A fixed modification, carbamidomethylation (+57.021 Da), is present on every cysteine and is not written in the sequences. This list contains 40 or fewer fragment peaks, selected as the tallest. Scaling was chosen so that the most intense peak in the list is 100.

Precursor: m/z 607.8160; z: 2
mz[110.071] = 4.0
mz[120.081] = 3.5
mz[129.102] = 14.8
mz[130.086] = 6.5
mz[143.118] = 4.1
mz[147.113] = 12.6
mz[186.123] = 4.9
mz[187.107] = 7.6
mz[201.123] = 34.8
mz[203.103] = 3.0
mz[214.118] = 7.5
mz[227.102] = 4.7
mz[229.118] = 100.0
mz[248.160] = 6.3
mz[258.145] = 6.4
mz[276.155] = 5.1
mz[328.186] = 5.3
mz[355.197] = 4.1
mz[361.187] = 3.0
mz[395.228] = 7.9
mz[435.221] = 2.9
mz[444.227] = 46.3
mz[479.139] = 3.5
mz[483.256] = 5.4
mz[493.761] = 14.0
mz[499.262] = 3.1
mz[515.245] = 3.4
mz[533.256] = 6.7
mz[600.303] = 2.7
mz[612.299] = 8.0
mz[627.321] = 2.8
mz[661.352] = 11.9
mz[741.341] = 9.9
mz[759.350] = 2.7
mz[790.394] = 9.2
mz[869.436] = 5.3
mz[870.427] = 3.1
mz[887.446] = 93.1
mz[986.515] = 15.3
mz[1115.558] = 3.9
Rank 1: VEVPEKQEEK
ID confidence: 99%
PTMs: none | Chemical formula: C52H87N13O20 | Mass error: -1.3 ppm | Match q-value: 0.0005 | Neutral mass: 1213.617 Da | Order taken from the database: Q7-E8
Peak labels: 129.102 (y1-H2O), 130.086 (y1-NH3), 147.113 (y1), 201.123 (a2), 227.102 (PE internal), 229.118 (b2), 258.145 (y2-H2O), 276.155 (y2), 328.186 (b3), 355.197 (PEK internal), 435.221 (y7-H2O++), 444.227 (y7++), 483.256 (PEKQ internal), 493.761 (y8++), 515.245 (y4-H2O), 533.256 (y4), 612.299 (PEKQE internal), 661.352 (y5), 741.341 (PEKQEE internal), 790.394 (y6), 869.436 (y7-H2O), 870.427 (y7-NH3), 887.446 (y7), 986.515 (y8), 1115.558 (y9)

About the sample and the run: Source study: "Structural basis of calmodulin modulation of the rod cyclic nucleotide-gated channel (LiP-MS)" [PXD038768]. Organism: Bos taurus. Experimental condition: material: rod outer segment membranes. The protease used was trypsin. Fragmentation: HCD; instrument: Orbitrap Exploris 480.